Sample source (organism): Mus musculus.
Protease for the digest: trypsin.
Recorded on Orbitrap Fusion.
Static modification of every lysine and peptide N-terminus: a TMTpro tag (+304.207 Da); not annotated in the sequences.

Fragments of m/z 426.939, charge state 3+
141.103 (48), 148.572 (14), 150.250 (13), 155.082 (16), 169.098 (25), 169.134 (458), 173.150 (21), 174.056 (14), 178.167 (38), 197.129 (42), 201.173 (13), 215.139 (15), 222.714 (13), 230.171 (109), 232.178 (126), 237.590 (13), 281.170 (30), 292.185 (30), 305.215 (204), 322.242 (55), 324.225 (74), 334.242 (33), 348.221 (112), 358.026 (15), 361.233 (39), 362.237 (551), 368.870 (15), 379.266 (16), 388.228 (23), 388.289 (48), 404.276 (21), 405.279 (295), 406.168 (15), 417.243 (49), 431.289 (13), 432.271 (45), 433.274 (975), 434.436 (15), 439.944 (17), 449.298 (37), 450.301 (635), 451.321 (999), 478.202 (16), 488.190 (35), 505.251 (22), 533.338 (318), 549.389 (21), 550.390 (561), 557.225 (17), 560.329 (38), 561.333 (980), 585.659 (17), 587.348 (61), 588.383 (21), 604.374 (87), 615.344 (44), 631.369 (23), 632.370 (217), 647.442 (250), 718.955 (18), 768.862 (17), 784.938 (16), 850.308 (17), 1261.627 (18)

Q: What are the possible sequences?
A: GAQAPVK
Conf.: secure, 99%

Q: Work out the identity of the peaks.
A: 451.321 = y1; 561.333 = b3; 433.274 = b2; 550.390 = y2; 362.237 = b1; 169.134 = PV-CO internal; 533.338 = a3; 405.279 = a2; 647.442 = y3; 632.370 = b4; 305.215 = intact tag; 604.374 = a4; 324.225 = y3 2+; 141.103 = AP-CO internal; 615.344 = b4-NH3; 197.129 = PV internal; 334.242 = a1; 169.098 = AP internal